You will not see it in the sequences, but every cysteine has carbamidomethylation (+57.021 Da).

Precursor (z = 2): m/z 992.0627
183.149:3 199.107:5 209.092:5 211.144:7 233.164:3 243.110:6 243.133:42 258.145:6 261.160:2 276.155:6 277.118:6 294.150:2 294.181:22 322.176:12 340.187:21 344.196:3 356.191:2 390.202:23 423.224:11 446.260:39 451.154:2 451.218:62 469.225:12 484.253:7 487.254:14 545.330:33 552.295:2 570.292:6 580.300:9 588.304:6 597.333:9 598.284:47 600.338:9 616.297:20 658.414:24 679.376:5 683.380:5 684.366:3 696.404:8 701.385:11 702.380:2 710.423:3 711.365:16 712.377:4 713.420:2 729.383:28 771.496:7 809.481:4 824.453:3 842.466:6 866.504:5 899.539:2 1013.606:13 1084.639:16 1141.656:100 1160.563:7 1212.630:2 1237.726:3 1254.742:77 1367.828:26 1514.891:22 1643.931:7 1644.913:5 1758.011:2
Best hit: EPLEFIIGANQIIVGLEK, high, 99%
Chemical formula: C92H151N21O27
Explained intensity: 85%
Source protein: FKBP-type peptidyl-prolyl cis-trans isomerase SlyD (slyD, Q9ZK89)
Position in protein: 35-52
Measured neutral mass: 1982.111 Da
Ions assigned: y11+ (1141.656), y12+ (1254.742), b4-H2O+ (451.218), b5-H2O+ (598.284), int(LE) (243.133), y4+ (446.260), y5+ (545.330), b6+ (729.383), y13+ (1367.828), y6+ (658.414), int(LEF) (390.202), y14+ (1514.891), b3+ (340.187), b5+ (616.297), y10+ (1084.639), b6-H2O+ (711.365), int(PLEF) (487.254), y9+ (1013.606), b4+ (469.225), b3-H2O+ (322.176), a6+ (701.385), int(PLEFI) (600.338), int(PL) (211.144), y7+ (771.496), y15+ (1643.931), int(EF) (277.118), a5+ (588.304), int(NQ) (243.110), y2+ (276.155), y2-H2O+ (258.145), b7+ (842.466), b2-H2O+ (209.092), a2+ (199.107), int(PL-CO) (183.149), y12-NH3+ (1237.726), b7-H2O+ (824.453), int(FI-CO) (233.164), int(PLEFII) (713.420), int(FI) (261.160), b11+ (1212.630), int(NQI) (356.191)

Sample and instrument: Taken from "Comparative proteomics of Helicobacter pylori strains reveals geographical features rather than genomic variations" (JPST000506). The proteins were cleaved with trypsin.